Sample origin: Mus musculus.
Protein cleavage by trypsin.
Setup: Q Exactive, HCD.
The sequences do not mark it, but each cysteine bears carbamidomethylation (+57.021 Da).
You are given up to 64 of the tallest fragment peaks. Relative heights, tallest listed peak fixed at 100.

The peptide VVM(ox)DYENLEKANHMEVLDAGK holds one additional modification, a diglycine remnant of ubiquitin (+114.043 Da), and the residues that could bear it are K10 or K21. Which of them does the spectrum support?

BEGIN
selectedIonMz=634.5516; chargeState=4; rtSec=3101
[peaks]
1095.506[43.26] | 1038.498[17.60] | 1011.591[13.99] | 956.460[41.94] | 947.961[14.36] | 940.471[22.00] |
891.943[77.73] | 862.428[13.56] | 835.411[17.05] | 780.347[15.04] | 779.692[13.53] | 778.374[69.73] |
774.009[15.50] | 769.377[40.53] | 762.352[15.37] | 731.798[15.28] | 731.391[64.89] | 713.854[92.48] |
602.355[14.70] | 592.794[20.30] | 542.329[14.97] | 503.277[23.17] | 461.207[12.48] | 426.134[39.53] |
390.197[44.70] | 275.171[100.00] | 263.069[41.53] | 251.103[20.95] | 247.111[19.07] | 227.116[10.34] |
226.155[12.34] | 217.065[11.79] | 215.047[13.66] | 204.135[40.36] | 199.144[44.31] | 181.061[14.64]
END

The signal assigned to y3 at 275.171, y4 at 390.197 and y7 at 731.391 is compatible with K10 and not with K21. K10 is the site: VVM(ox)DYENLEK(gg)ANHMEVLDAGK.

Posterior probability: 99%
Fragment ions:
* 199.144 = b2
* 204.135 = y2
* 247.111 = int(VM(ox))
* 263.069 = int(M(ox)D)
* 275.171 = y3
* 390.197 = y4
* 426.134 = int(M(ox)DY)
* 461.207 = b4
* 503.277 = y5
* 592.794 = y11++
* 602.355 = y6
* 713.854 = y12++
* 731.391 = y7
* 769.377 = y13-H2O++
* 778.374 = y13++
* 779.692 = y19+++
* 862.428 = y8
* 891.943 = y15++
* 947.961 = y16-NH3++
* 956.460 = y16++
* 1095.506 = y18++